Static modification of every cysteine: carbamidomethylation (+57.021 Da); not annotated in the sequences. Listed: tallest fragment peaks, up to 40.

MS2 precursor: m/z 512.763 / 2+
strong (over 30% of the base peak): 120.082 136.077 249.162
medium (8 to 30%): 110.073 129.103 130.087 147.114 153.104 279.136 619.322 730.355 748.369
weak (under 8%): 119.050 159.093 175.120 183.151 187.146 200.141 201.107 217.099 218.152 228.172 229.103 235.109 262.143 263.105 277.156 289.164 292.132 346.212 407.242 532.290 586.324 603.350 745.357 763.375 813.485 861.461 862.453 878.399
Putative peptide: YLESWGAAK [high]
Modifications: none
Elemental formula: C48H69N11O14
Observed mass: 1023.511 Da
Assignments:
147.114	y1 +K
218.152	y2 +A
346.212	y4 +GA
532.290	y5 +W
619.322	y6 +S
748.369	y7 +E
861.461	y8 +L
277.156	b2 +YL
878.399	b8
129.103	y1-H2O
130.087	y1-NH3
200.141	y2-H2O
730.355	y7-H2O
249.162	a2
136.077	Y immonium
159.093	W immonium

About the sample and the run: Source organism: Homo sapiens. Conditions of this sample: material: cell line. The digesting enzyme was trypsin. Dissociation method: HCD.